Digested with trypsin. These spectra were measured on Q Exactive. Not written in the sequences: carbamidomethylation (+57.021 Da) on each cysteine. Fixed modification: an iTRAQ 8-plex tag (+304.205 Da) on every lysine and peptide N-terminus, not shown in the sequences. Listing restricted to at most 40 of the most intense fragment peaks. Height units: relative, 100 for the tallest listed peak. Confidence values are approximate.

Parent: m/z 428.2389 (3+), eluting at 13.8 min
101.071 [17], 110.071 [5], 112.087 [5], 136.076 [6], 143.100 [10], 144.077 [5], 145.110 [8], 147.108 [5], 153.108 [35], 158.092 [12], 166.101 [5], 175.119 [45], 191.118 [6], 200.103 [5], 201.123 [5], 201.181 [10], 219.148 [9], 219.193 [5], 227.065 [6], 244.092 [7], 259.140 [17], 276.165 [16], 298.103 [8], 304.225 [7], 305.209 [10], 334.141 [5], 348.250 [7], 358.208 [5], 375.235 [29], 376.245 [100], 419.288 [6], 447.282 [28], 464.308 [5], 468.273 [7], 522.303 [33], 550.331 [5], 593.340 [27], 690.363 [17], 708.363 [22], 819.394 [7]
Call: AAQDAFVTR
Reliability: confident, 99%
PTMs: only the fixed ones
Precursor mass error: -2.8 ppm
Matched intensity: 74%
Bond coverage: 8 of 8
Residues whose order the peaks leave open: none
Fragment matches: 101.07 (imm Q); 112.09 (imm R-NH3); 158.09 (y1-NH3); 175.12 (y1); 200.10 (int(AQ)); 201.12 (int(VT)); 244.09 (int(QD)); 259.14 (y2-NH3); 276.17 (y2); 305.21 (whole tag); 334.14 (int(DAF)); 348.25 (a1); 358.21 (y3-NH3); 375.24 (y3); 376.25 (b1); 419.29 (a2); 447.28 (b2); 522.30 (y4); 593.34 (y5); 690.36 (b4); 708.36 (y6); 819.39 (y7-NH3)